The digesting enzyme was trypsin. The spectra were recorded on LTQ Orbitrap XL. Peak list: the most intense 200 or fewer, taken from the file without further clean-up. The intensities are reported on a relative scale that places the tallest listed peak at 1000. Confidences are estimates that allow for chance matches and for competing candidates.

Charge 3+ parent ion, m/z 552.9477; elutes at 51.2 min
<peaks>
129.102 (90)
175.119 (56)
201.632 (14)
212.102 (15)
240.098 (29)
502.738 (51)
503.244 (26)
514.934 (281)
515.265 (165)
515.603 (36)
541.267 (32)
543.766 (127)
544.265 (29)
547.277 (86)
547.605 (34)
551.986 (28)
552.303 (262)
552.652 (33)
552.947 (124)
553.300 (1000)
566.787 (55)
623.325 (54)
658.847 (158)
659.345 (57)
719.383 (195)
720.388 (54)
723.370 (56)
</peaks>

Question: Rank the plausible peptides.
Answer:
1) NPEALKEAEASDARR [0.99]

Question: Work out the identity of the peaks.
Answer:
y14+++: 514.934
y14+++ 13C: 515.265
y12++: 658.847
parent+++: 552.947
parent-NH3+++: 547.277
y12++ 13C: 659.345
y13++: 723.370
y1: 175.119
y10++: 566.787
y11++: 623.325
y9++: 502.738
y14+++ 13C2: 515.603
y9++ 13C: 503.244
b2: 212.102
y3++: 201.632